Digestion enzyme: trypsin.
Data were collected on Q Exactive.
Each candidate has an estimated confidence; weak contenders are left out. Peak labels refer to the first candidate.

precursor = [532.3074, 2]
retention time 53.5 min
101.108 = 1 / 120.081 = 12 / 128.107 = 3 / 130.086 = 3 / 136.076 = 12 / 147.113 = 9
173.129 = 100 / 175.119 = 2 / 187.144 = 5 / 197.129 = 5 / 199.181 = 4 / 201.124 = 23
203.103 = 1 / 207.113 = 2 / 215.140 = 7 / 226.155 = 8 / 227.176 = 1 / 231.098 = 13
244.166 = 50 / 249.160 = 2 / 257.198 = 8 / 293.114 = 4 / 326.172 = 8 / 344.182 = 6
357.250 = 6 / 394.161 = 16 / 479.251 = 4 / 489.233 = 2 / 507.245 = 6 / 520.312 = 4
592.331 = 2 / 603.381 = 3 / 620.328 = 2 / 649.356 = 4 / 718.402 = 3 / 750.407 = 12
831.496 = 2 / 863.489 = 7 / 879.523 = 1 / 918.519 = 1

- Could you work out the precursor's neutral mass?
  The neutral mass is 1062.600 Da, from (m/z − 1.00728) × 2.

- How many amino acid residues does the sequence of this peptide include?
  Peptide length = 9 residues.

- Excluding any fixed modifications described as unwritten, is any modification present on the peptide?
  Negative.

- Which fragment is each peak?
  m/z 147.11: y1 +K
m/z 244.17: y2 +P
m/z 357.25: y3 +L
m/z 520.31: y4 +Y
m/z 649.36: y5 +E
m/z 750.41: y6 +T
m/z 863.49: y7 +L
m/z 201.12: b2 +SL
m/z 130.09: y1-NH3
m/z 226.16: y2-H2O
m/z 173.13: a2
m/z 187.14: LT-CO internal
m/z 197.13: LT-H2O internal
m/z 199.18: LL-CO internal
m/z 203.10: TE-CO internal
m/z 215.14: LT internal
m/z 227.18: LL internal
m/z 231.10: TE internal
m/z 293.11: EY internal
m/z 326.17: LTE-H2O internal
m/z 344.18: LTE internal
m/z 394.16: TEY internal
m/z 507.25: LTEY internal
m/z 101.11: imm(K)
m/z 136.08: imm(Y)

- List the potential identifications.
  {"SLLTEYLPK": "99%"}

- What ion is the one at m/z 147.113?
  The ion y1 gives the peak at m/z 147.113; it corresponds to the last residue (K), charge 1+.

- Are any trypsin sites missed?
  No site was missed.